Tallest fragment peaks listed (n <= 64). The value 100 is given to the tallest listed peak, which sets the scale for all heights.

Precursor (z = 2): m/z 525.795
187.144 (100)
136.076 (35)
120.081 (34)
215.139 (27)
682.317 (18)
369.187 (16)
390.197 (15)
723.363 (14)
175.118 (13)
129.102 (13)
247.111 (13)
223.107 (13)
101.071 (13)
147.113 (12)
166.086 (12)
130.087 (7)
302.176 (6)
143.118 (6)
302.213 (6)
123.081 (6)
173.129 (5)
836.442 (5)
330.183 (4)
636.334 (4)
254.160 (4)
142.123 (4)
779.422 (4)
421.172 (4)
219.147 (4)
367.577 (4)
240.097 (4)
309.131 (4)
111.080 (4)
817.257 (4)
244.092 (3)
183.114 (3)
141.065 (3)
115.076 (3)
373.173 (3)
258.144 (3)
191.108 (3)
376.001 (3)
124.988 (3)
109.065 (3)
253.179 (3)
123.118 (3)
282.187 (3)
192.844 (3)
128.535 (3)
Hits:
1. TLLSFVNEK, probability 0.99
Elemental formula: C48H79N11O15
Calculated monoisotopic mass: 1049.5757 Da
Intensity explained: 50%
Bonds covered: 5 of 8
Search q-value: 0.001
Peak assignments:
187.144 (100) "a2"
136.076 (35) "unassigned"
120.081 (34) "Imm-F"
215.139 (27) "b2"
682.317 (18) "unassigned"
369.187 (16) "unassigned"
390.197 (15) "y3"
723.363 (14) "y6"
175.118 (13) "unassigned"
129.102 (13) "y1-H2O"
247.111 (13) "unassigned"
223.107 (13) "unassigned"
101.071 (13) "unassigned"
147.113 (12) "y1"
166.086 (12) "unassigned"
130.087 (7) "y1-NH3"
302.176 (6) "unassigned"
143.118 (6) "unassigned"
302.213 (6) "unassigned"
123.081 (6) "unassigned"
173.129 (5) "unassigned"
836.442 (5) "y7"
330.183 (4) "unassigned"
636.334 (4) "y5"
254.160 (4) "unassigned"
142.123 (4) "unassigned"
779.422 (4) "unassigned"
421.172 (4) "unassigned"
219.147 (4) "unassigned"
367.577 (4) "unassigned"
240.097 (4) "unassigned"
309.131 (4) "unassigned"
111.080 (4) "unassigned"
817.257 (4) "unassigned"
244.092 (3) "int(NE)"
183.114 (3) "unassigned"
141.065 (3) "unassigned"
115.076 (3) "unassigned"
373.173 (3) "y3-NH3"
258.144 (3) "y2-H2O"
191.108 (3) "unassigned"
376.001 (3) "unassigned"
124.988 (3) "unassigned"
109.065 (3) "unassigned"
253.179 (3) "unassigned"
123.118 (3) "unassigned"
282.187 (3) "unassigned"
192.844 (3) "unassigned"
128.535 (3) "unassigned"

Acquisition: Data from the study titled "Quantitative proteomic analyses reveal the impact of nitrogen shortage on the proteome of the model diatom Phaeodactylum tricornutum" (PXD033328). Source species: Phaeodactylum tricornutum. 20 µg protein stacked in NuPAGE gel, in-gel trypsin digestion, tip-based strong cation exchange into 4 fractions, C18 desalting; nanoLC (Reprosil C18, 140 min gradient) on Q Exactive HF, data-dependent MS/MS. Experimental condition: strain: Pt1 CCMP2561; material: cells; time: 7 days. Digest: trypsin. Spectra were acquired by HCD fragmentation; the instrument was Q Exactive HF.